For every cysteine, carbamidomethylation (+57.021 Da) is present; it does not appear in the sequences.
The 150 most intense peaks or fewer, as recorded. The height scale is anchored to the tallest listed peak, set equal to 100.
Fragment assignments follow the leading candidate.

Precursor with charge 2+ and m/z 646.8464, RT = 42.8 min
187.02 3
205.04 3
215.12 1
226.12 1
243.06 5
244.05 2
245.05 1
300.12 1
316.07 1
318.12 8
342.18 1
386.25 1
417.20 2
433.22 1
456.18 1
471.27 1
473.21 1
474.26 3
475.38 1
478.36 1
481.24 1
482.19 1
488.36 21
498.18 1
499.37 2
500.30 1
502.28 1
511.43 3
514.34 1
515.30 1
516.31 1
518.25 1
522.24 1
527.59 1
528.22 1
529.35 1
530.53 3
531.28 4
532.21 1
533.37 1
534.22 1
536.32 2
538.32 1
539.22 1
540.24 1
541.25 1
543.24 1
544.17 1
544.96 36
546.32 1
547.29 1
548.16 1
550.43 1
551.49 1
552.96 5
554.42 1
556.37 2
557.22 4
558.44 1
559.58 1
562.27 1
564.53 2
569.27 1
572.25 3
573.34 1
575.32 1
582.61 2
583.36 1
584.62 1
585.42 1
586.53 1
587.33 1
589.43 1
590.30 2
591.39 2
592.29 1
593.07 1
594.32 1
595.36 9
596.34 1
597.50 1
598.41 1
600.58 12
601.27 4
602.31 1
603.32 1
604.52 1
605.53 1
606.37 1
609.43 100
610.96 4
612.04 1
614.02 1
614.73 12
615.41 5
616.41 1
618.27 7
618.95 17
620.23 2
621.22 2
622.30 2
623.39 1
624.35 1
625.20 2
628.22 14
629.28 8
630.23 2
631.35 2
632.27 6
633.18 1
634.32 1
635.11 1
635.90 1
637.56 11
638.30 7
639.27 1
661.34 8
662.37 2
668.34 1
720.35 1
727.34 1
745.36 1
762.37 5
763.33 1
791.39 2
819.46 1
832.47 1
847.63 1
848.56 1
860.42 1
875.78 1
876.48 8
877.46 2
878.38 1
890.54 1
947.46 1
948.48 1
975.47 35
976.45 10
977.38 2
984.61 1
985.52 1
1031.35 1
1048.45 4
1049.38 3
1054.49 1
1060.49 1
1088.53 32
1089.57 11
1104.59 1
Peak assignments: 205.04 (y2 +EG); 318.12 (y3 +L); 417.20 (y4 +V); 632.27 (y6 +TN); 661.34 (b5); 762.37 (b6 +T); 876.48 (b7 +N); 975.47 (b8 +V); 488.36 (b8^2); 1088.53 (b9 +L); 544.96 (b9^2); 609.43 (b10^2 +E); 187.02 (y2-H2O); 637.56 (precursor-H2O^2); 633.18 (y6 M+1); 662.37 (b5 M+1); 763.33 (b6 M+1); 877.46 (b7 M+1); 976.45 (b8 M+1); 1089.57 (b9 M+1)
Likeliest peptide: RIYDITNVLEG
Confidence: high, 99%
Not ruled out: n/a
Mods: none
Molecular formula: C57H93N15O19
Precursor error: +0.8 ppm
Matched intensity: 54%
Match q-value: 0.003

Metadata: Conditions of this sample: run type: standard; material: synthetic tryptic peptide pool. Setup: Orbitrap Fusion ETD, CID. Fragment m/z values are accurate only to about 0.5. Source: synthetic peptides.